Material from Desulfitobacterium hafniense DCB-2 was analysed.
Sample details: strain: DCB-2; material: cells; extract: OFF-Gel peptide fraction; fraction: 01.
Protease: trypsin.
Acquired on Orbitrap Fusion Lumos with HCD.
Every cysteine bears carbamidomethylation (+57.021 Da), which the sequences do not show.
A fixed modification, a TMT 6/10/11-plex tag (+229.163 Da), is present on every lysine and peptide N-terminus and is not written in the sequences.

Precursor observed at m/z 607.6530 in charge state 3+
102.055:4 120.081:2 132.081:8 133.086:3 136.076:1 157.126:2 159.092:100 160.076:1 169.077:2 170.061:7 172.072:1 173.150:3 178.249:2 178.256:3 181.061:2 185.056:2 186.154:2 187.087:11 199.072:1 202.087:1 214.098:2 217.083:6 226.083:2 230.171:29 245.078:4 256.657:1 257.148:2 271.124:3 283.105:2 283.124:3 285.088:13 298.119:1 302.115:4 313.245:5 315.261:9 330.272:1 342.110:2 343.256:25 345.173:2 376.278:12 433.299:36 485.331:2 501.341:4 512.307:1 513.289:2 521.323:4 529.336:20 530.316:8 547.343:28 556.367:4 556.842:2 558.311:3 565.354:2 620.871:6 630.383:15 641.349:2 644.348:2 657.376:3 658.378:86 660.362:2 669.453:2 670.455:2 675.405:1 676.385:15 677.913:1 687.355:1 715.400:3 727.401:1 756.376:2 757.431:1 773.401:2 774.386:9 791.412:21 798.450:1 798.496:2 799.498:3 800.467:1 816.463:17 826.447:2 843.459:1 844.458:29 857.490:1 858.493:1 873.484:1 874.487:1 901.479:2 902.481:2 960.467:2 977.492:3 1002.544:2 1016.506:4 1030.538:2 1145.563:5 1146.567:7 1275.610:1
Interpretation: IWEWWDENGK
Probability: 99%
Calculated mass: 1819.9299 Da | Error: +4.0 ppm | Bonds covered: 9 of 9 | From protein: Sulfite reductase, dissimilatory-type alpha subunit (Dhaf_0252, B8G0Q1) | Protein positions: 340-349 | Precursor neutral mass: 1819.937 Da | Stretches of unproven order: none
What each peak is: 102.06 imm. E; 159.09 imm. W; 172.07 internal NG; 217.08 internal DE-CO; 230.17 intact tag; 245.08 internal DE; 302.12 internal WD; 315.26 a1; 343.26 b1; 376.28 y1; 433.30 y2; 501.34 a2; 529.34 b2; 530.32 y3-NH3; 547.34 y3; 630.38 a3; 658.38 b3; 676.39 y4; 773.40 y5-H2O; 774.39 y5-NH3; 791.41 y5; 816.46 a4; 826.45 b4-H2O; 844.46 b4; 960.47 y6-NH3; 977.49 y6; 1002.54 a5; 1030.54 b5; 1145.56 b6